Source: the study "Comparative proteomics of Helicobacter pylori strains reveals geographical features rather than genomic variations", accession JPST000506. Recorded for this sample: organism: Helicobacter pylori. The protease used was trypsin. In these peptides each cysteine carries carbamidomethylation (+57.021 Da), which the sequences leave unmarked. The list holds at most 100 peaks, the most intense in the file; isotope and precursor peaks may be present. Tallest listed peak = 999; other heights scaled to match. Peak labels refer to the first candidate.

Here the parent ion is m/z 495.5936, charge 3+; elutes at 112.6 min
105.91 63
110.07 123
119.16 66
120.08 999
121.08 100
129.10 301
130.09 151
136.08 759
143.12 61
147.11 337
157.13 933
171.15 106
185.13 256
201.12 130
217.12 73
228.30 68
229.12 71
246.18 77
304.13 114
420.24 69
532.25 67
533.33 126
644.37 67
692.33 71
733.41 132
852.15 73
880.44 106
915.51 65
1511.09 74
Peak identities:
147.11 → y1 +K
246.18 → y2 +V
420.24 → y4 +SS
533.33 → y5 +I
733.41 → y7 +AE
880.44 → y8 +M(ox)
185.13 → b2 +AI
129.10 → y1-18
130.09 → y1-17
915.51 → y9-64
157.13 → a2
201.12 → internal IS
136.08 → imm(Y)
Peptide: AIASYVM(ox)AEISSVK 0.50; or AIASYVM(ox)AELSSVK 0.50
Precursor neutral mass: 1483.759 Da